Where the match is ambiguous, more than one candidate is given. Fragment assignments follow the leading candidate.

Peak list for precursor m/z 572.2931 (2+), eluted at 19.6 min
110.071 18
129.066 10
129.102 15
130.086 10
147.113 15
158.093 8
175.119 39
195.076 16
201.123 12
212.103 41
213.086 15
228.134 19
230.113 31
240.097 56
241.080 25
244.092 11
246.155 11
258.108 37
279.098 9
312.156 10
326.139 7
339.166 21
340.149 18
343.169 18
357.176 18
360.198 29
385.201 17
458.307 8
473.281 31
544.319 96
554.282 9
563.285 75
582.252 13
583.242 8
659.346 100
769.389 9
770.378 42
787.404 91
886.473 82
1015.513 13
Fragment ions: y6 (659.35) | y5 (544.32) | y7 (787.40) | y8 (886.47) | prec-H2O²⁺ (563.29) | b2-H2O (240.10) | y7-NH3 (770.38) | y1 (175.12) | b2 (258.11) | y4 (473.28) | a2 (230.11) | y3 (360.20) | b2-NH3 (241.08) | b3-H2O (339.17) | int. VQ (228.13) | b3 (357.18) | y3-NH3 (343.17) | b3-NH3 (340.15) | y7-H2O²⁺ (385.20) | b5-H2O (582.25) | y9 (1015.51) | y2 (246.16) | int. QD (244.09) | y7-H2O (769.39) | y1-NH3 (158.09)
Possible identities:
  QEVQDALNAR [99%]
Monoisotopic mass: 1142.5680 Da
Mass error: +3.2 ppm
Cleavages seen: 9 of 9
Neutral mass: 1142.572 Da

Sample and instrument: Digest: trypsin. Spectra from Q Exactive, fragmentation method HCD.